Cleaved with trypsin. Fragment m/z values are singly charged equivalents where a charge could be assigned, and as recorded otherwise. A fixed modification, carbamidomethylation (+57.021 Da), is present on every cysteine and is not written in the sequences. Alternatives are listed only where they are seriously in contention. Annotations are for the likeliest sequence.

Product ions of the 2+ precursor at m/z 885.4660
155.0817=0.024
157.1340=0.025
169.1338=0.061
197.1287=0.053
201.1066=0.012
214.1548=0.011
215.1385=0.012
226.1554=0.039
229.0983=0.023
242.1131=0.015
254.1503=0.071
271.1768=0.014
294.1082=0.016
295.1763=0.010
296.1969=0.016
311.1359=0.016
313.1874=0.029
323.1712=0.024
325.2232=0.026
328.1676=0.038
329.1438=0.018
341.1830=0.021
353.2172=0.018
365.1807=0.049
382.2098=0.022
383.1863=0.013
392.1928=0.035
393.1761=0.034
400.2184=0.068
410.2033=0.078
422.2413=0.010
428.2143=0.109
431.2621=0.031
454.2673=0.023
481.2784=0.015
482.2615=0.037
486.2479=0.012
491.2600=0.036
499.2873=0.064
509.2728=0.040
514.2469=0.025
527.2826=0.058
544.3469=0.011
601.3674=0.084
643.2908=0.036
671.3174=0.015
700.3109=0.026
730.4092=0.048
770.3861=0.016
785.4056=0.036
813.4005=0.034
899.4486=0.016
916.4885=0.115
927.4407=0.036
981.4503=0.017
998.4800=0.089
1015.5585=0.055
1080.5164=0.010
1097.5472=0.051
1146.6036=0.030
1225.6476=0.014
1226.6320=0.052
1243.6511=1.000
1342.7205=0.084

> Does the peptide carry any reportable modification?
No reportable modification.

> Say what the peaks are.
y4 = 431.2621 | y5 = 544.3469 | y6 = 601.3674 | y7 = 730.4092 | y8 = 916.4885 | y9 = 1015.5585 | y10 = 1146.6036 | y11 = 1243.6511 | y12 = 1342.7205 | b4 = 329.1438 | b5 = 428.2143 | b6 = 527.2826 | y11-H2O = 1225.6476 | y11-NH3 = 1226.6320 | b4-H2O = 311.1359 | b5-H2O = 410.2033 | b6-H2O = 509.2728 | a5 = 400.2184 | a6 = 499.2873 | int GP = 155.0817 | int PV-CO = 169.1338 | int PV = 197.1287 | int SGP = 242.1131 | int GPV = 254.1503 | int PVV = 296.1969 | int VPM = 328.1676 | int SGPV = 341.1830 | int GPVV = 353.2172 | int PMVW = 514.2469 | int PMVWE = 643.2908 | int PMVWEG = 700.3109

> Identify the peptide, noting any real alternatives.
1. SSGPVVPMVWEGLNAVK, 99%

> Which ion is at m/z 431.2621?
The signal at m/z 431.2621 corresponds to y4, namely the last 4 residues (NAVK), charge 1+.